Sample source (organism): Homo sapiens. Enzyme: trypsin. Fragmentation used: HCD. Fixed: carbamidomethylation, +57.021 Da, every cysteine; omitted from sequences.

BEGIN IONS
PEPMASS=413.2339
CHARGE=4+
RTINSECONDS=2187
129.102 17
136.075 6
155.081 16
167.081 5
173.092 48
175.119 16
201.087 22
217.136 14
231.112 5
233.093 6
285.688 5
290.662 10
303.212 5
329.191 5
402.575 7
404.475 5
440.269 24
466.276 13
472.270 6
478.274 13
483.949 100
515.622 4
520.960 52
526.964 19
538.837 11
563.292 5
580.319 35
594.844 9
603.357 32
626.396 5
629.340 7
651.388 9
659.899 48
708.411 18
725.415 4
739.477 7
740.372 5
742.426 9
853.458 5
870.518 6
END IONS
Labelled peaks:
| m/z | ion |
|---|---|
| 175.12 | y1 +R |
| 303.21 | y2 +K |
| 466.28 | y3 +Y |
| 580.32 | y4 +N |
| 290.66 | y4++ |
| 708.41 | y5 +K |
| 538.84 | y8++ +RVI |
| 603.36 | y9++ +E |
| 402.58 | y9+++ |
| 659.90 | y10++ +L |
| 440.27 | y10+++ |
| 725.42 | y11++ +M |
| 483.95 | y11+++ |
| 526.96 | y12+++ +E |
| 201.09 | b2 +AE |
| 563.29 | y4-NH3 |
| 594.84 | y9-NH3++ |
| 651.39 | y10-NH3++ |
| 173.09 | a2 |
| 136.08 | Y immonium |
Putative IDs:
* AEMLERVIKNYKR (0.99)
Modifications: none
Calculated monoisotopic mass: 1648.9083 Da
From protein: Melanoma-associated antigen 4 (MAGEA4, P43358)
Species: Homo sapiens
Residues the ladder does not order: R6-I8